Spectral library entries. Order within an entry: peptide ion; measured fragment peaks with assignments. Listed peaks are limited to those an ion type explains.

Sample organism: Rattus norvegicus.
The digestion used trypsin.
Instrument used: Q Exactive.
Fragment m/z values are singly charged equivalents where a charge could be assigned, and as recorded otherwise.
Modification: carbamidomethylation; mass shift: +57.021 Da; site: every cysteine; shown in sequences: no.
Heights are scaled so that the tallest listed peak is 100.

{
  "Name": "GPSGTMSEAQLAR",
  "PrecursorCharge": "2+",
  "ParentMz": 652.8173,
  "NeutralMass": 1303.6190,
  "peakList": [[102.055,23,"E immonium"],[127.086,71,"a2"],[155.081,63,"b2"],[175.118,61,"y1"],[558.339,29,"y5"],[774.402,100,"y7"],[905.453,62,"y8"],[1063.506,56,"y10"],[1150.544,56,"y11"]]
}
Confidence: 99%

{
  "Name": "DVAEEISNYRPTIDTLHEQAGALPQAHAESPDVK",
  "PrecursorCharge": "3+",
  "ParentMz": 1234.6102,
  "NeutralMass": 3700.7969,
  "peakList": [[286.139,8,"b3"],[330.128,7,"internal AEE"],[415.182,6,"b4"],[458.261,22,"y4"],[544.225,10,"b5"],[545.293,18,"y5"],[634.294,11,"internal PQAHAE"],[657.316,4,"b6"],[674.336,10,"y6"],[745.374,25,"y7"],[882.431,16,"y8"],[953.468,12,"y9"],[1050.015,4,"y20(2+)"],[1098.010,4,"b19-17(2+)"],[1098.528,6,"y21-18(2+)"],[1160.562,12,"y11-18"],[1170.562,13,"b21(2+)"],[1177.545,10,"b10"],[1178.577,100,"y11"],[1291.650,23,"y12"],[1362.690,5,"y13"],[1375.668,5,"b12"],[1419.715,31,"y14"],[1490.759,24,"y15"],[1601.784,14,"y16-17"],[1603.761,46,"b14"],[1614.280,4,"b30-17(2+)"],[1618.813,10,"y16"],[1704.792,9,"b15"],[1729.841,8,"y17-18"],[1747.854,15,"y17"],[1789.895,12,"a16"],[1800.880,5,"b16-17"],[1817.885,23,"b16"],[1884.920,12,"y18"],[1926.948,11,"a17"],[1954.950,31,"b17"],[2083.991,43,"b18"],[2212.042,52,"b19"],[2283.093,35,"b20"],[2383.147,8,"a22"],[2394.129,11,"b22-17"],[2411.149,62,"b22"],[2525.242,38,"y24"],[2820.372,10,"b26"],[2957.441,6,"b27"],[3028.448,6,"b28"],[3157.544,8,"b29"],[3456.648,14,"b32"]]
}
Confidence: 99%

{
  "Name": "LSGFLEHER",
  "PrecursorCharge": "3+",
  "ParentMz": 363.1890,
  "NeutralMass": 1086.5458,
  "peakList": [[84.045,6,"E-18 immonium"],[86.097,100,"L/I immonium"],[110.071,21,"H immonium"],[120.081,78,"F immonium"],[173.128,5,"a2"],[175.119,21,"y1"],[292.128,6,"internal SGF"],[304.160,3,"y2"],[441.222,10,"y3"],[479.219,4,"y8-17(2+)"],[570.263,15,"y4"],[683.345,15,"y5"]]
}
Confidence: 95%

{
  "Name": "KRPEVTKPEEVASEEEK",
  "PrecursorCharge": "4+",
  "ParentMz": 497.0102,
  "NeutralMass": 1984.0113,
  "peakList": [[147.113,54,"y1"],[258.145,38,"y2-18"],[268.176,25,"b2-17"],[276.156,22,"y2"],[356.144,23,"internal PEE"],[387.186,29,"y3-18"],[534.238,23,"y4"],[621.273,73,"y5"],[692.310,64,"y6"],[711.417,14,"b6"],[717.389,100,"b13-18(2+)"],[839.510,15,"b7"],[1177.625,78,"b10-17"],[1194.641,41,"b10"],[1293.706,27,"b11"]]
}
Confidence: 99%